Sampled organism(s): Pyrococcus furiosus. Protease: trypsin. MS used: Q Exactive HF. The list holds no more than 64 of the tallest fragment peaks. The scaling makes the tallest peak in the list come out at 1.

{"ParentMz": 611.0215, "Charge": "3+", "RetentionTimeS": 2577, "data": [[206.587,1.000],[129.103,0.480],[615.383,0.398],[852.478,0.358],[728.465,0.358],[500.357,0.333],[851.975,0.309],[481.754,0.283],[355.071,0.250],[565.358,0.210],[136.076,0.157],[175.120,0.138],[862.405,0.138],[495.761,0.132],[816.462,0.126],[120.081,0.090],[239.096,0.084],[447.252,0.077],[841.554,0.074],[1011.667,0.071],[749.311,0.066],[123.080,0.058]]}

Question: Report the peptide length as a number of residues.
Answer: The peptide has 16 residues.

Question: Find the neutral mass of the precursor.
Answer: 1830.043 Da, obtained as 3 × (m/z − 1.00728).

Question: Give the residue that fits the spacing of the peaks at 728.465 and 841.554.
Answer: That is a gap of 113.089, so it matches leucine or isoleucine (L/I) (residue mass 113.084).

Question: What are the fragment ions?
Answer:
m/z 136.08: Imm-Y
m/z 175.12: y1
m/z 495.76: b9²⁺
m/z 500.36: y4
m/z 615.38: y5
m/z 728.47: y6
m/z 816.46: y14²⁺
m/z 841.55: y7
m/z 851.98: y15²⁺
m/z 852.48: y15²⁺+i
m/z 1011.67: y9

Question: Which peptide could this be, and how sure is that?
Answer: KAYGREDGIILDLIVR - 99%

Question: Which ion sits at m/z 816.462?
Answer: m/z 816.462, ion y14²⁺, the last 14 residues (YGREDGIILDLIVR), charge 2+.

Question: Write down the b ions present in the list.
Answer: b9.

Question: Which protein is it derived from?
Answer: DNA-directed RNA polymerase subunit Rpo1N (rpoA1, A0A5C0XPL7), residues 625 to 640 (other genes whose proteins hold it: 1).